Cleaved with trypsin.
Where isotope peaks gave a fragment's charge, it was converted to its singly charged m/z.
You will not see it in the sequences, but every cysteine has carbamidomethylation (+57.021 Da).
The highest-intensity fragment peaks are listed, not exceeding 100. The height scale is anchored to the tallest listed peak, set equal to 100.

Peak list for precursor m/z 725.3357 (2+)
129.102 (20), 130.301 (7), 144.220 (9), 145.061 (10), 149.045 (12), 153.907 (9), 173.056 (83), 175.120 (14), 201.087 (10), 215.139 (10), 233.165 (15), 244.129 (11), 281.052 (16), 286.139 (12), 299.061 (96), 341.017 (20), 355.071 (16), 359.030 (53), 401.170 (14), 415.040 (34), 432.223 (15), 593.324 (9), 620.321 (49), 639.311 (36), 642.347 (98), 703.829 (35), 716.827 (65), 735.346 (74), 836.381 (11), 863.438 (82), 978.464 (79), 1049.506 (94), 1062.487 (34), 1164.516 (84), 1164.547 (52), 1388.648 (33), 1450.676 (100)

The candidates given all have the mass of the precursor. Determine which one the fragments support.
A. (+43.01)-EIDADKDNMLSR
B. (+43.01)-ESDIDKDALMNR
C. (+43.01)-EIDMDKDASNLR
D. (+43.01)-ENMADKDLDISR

A fits best. Matched fragment ions of the b and y series: 12 for A, 3 for B, 7 for C and 3 for D.

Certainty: high, 90%
Labelled peaks:
- 1049.51: y9
- 173.06: b1
- 863.44: y7
- 978.46: y8
- 735.35: y6
- 716.83: prec-NH3^2+
- 1164.55: y10
- 620.32: y5
- 639.31: y11^2+
- 432.22: y7^2+
- 175.12: y1
- 401.17: b3
- 286.14: b2
- 244.13: int DK
- 145.06: a1